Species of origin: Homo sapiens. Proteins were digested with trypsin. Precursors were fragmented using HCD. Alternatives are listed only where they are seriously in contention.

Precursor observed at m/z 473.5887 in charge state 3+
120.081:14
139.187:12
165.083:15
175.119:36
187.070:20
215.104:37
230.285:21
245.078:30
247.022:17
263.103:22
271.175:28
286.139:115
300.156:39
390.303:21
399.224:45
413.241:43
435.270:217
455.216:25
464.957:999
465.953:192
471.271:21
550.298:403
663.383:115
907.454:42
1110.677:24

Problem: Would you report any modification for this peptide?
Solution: No, none to report.

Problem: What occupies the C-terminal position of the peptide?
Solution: R, arginine.

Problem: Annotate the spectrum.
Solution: 175.119: y1; 435.270: y3; 550.298: y4; 663.383: y5; 907.454: y7; 215.104: b2; 286.139: b3; 399.224: b4; 271.175: y2-NH3; 187.070: int DA; 245.078: int DE; 263.103: int DF; 300.156: int DAL; 413.241: int DALI; 120.081: F immonium

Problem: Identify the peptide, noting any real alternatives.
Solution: VDALIDEIDFLR [firm]

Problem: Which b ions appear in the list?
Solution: b2, b3 and b4.

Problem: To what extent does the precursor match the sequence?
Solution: Error -0.7 ppm vs. calculated m/z 473.5890.

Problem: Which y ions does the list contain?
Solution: y1, y3, y4, y5 and y7.